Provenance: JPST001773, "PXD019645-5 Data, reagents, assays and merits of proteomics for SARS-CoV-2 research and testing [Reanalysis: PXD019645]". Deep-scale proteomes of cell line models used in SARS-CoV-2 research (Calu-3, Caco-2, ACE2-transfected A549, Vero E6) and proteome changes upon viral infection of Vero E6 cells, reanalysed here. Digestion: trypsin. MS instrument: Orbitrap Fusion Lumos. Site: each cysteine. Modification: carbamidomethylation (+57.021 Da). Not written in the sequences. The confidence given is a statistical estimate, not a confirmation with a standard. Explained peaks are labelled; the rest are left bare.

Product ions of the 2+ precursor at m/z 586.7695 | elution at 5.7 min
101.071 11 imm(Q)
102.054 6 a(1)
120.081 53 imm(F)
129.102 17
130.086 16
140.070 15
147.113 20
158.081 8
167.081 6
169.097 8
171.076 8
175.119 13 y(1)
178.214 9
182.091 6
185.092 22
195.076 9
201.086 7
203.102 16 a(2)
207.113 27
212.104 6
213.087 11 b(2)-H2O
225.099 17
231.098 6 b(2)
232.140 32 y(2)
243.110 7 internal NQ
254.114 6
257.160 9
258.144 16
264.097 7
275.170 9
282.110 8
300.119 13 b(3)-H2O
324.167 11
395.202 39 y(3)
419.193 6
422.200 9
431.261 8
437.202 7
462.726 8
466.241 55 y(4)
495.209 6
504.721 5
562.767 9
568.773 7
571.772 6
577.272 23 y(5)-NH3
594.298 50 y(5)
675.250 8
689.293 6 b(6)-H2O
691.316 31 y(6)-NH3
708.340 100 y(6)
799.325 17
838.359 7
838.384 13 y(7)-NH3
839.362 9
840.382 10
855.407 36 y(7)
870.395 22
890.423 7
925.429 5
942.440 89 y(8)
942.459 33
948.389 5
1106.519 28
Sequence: ETSFNQAYGR, probability 0.99
Modifications: none
Molecular formula: C50H73N15O18
Theoretical neutral mass: 1171.5258 Da
Backbone bonds with an ion: 8 of 9
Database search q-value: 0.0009
Observed mass: 1171.524 Da
Residues whose order the peaks leave open: E1-T2